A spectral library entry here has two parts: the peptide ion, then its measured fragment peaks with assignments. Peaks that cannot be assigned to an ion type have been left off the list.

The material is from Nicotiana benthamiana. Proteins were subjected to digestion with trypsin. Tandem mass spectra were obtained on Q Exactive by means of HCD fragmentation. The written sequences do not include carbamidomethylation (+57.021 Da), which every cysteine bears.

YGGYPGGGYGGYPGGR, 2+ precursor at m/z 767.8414
155.081:3 [internal PG] 175.119:6 [y1] 193.097:8 [a2] 212.102:3 [internal PGG] 221.092:11 [b2]
232.141:1 [y2] 233.129:2 [internal YP-CO] 250.119:4 [a3] 261.124:2 [internal YP] 269.124:2 [internal PGGG]
278.113:33 [b3] 289.163:2 [y3] 369.188:3 [y4-NH3] 386.214:16 [y4] 413.181:28 [a4]
432.190:4 [internal PGGGY] 441.178:4 [b4] 538.225:2 [b5] 547.754:56 [y12++] 549.281:2 [y5]
606.300:6 [y6] 629.290:4 [y13++] 663.320:16 [y7] 691.283:2 [b8-H2O] 709.296:5 [b8]
826.385:5 [y8] 883.408:7 [y9] 940.421:9 [y10] 997.446:24 [y11] 1077.474:3 [y12-NH3]
1094.500:100 [y12] 1371.599:2 [y15]
Estimated probability: 0.99

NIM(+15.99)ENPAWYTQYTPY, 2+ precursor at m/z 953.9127
159.091:6 [Imm-W] 169.097:2 [internal PA] 171.112:2 [internal TP-CO] 182.081:2 [y1] 199.107:4 [internal TP]
200.139:7 [a2] 228.134:4 [b2] 230.113:4 [internal TQ] 264.135:2 [internal QY-CO] 265.118:4 [internal YT]
277.085:4 [internal M(+15.99)E] 279.133:100 [y2] 292.129:2 [internal QY] 355.175:2 [internal PAW] 375.168:8 [b3]
380.180:11 [y3] 391.128:7 [internal M(+15.99)EN] 393.176:6 [internal YTQ] 476.217:3 [a4] 504.212:3 [b4]
518.238:1 [internal PAWY] 525.234:2 [y4-H2O] 556.240:2 [internal YTQY] 590.257:2 [a5] 618.254:7 [b5]
698.285:3 [b6-NH3] 715.312:2 [b6] 722.349:2 [b7-CH4SO] 747.347:3 [internal PAWYTQ] 786.342:8 [b7]
908.421:9 [b8-CH4SO] 972.421:8 [b8] 1071.489:2 [b9-CH4SO] 1135.481:6 [b9] 1236.534:2 [b10]
Estimated probability: 0.90

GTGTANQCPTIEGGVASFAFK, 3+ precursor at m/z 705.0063
159.076:24 [b2] 228.133:17 [internal GVA] 294.181:30 [y2] 300.155:12 [internal IEG] 365.217:36 [y3]
512.288:15 [y4] 599.319:36 [y5] 612.280:13 [b7-H2O] 630.287:13 [b7] 670.359:63 [y6]
769.430:17 [y7] 772.301:16 [b8-H2O] 773.297:19 [b8-NH3] 790.322:17 [b8] 826.450:40 [y8]
883.467:100 [y9] 970.406:31 [b10-H2O] 971.394:27 [b10-NH3] 988.423:13 [b10] 994.495:13 [y10-H2O]
1012.510:90 [y10] 1125.595:22 [y11]
Estimated probability: 0.99

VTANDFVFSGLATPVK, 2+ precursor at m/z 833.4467
173.128:31 [a2] 183.112:24 [b2-H2O] 201.122:27 [b2] 254.149:21 [b3-H2O] 287.132:9 [internal TAN]
301.113:12 [internal AND] 343.232:50 [y3] 402.162:17 [internal TAND] 444.283:21 [y4] 484.200:11 [b5-NH3]
501.234:11 [b5] 515.318:16 [y5] 630.289:16 [b6-H2O] 631.277:11 [b6-NH3] 772.455:35 [y8]
919.523:100 [y9] 1018.588:54 [y10] 1165.654:42 [y11] 1280.682:19 [y12] 1394.729:19 [y13]
1465.764:18 [y14]
Estimated probability: 0.99